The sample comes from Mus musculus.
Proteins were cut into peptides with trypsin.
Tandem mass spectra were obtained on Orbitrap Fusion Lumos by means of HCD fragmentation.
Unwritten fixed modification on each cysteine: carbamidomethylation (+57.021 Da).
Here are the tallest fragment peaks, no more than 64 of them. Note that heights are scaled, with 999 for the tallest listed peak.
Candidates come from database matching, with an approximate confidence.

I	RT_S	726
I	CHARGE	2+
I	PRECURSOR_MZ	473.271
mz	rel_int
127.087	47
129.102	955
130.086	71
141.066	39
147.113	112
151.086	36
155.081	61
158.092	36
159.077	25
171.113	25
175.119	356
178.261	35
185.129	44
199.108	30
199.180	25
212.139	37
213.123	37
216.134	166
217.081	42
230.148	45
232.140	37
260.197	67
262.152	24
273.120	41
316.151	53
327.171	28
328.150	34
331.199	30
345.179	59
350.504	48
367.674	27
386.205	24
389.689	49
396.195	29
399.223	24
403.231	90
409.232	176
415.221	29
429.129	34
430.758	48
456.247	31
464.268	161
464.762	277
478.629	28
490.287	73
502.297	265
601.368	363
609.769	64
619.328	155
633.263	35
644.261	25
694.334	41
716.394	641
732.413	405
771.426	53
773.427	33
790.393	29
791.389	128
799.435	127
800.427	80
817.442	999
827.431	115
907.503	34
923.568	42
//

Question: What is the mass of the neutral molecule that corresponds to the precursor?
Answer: It comes to 944.527 Da, via (m/z − 1.00728) × 2.

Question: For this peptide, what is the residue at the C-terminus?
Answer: R, arginine.

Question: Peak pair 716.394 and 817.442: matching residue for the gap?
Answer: With a residue mass of 101.048, threonine (T) matches the gap of 101.048.

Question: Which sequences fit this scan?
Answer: KTDVVIDR
Confidence in the match: 99%

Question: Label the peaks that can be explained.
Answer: 175.119: y1, 403.231: y3, 502.297: y4, 601.368: y5, 716.394: y6, 817.442: y7, 230.148: b2, 345.179: b3, 771.426: b7, 158.092: y1-NH3, 273.120: y2-NH3, 386.205: y3-NH3, 799.435: y7-H2O, 212.139: b2-H2O, 213.123: b2-NH3, 327.171: b3-H2O, 328.150: b3-NH3, 464.268: precursor-H2O++, 464.762: precursor-NH3++, 217.081: int(TD), 316.151: int(TDV), 415.221: int(TDVV)

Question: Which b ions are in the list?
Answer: b2, b3 and b7.

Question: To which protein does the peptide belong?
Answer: Normal mucosa of esophagus-specific gene 1 protein (Nmes1, Q810Q5), residues 37 to 44.

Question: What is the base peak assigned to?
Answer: The ion at m/z 817.442 is y7, corresponding to the last 7 residues (TDVVIDR), charge 1+.

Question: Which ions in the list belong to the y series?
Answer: y1, y3, y4, y5, y6 and y7.